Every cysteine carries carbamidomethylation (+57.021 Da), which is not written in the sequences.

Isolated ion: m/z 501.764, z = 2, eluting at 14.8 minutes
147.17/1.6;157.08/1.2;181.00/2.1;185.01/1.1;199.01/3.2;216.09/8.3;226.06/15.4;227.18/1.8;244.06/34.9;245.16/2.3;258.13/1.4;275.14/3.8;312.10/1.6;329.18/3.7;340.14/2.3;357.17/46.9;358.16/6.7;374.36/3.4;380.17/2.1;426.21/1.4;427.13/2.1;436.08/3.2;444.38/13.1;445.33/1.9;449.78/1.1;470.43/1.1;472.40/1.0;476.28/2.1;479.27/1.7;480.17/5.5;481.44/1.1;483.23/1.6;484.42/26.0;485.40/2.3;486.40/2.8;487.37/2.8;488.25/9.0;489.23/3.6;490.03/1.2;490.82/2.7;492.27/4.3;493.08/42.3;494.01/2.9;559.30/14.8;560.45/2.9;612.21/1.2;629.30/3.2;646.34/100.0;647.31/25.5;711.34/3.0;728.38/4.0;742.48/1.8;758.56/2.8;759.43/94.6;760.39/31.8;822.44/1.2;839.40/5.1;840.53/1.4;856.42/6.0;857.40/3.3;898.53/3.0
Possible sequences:
1. NEISANVQK - 99%
PTMs: none; Chemical formula: C41H71N13O16; Theoretical neutral mass: 1001.5142 Da; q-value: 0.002; Stretches of unproven order: N1-E2
Assignments:
- y2, 275.14
- y3, 374.36
- y4, 488.25
- y5, 559.30
- y6, 646.34
- y7, 759.43
- y7(2+), 380.17
- b2, 244.06
- b3, 357.17
- b4, 444.38
- b7, 728.38
- b8, 856.42
- b2-H2O, 226.06
- b3-NH3, 340.14
- b4-NH3, 427.13
- b7-NH3, 711.34
- b8-NH3, 839.40
- a2, 216.09
- a3, 329.18
- prec-H2O(2+), 493.08
- b3+i, 358.16
- b4+i, 445.33
- y4+i, 489.23
- y5+i, 560.45
- y6+i, 647.31
- y7+i, 760.39
- b8-NH3+i, 840.53
- b8+i, 857.40

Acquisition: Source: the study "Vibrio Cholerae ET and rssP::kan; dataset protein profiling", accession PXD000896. Sample source (organism): Vibrio cholerae. Conditions of this sample: strain: N16961 (El Tor O1); material: culture supernatant; genotype: rssP::kan (rhombosortase VC1981 insertion mutant); medium: LB broth; fraction: gel segment 10. Proteins were proteolysed with trypsin. Spectra from LTQ Orbitrap Velos. Fragment masses are of low resolution, good to about 0.5 m/z.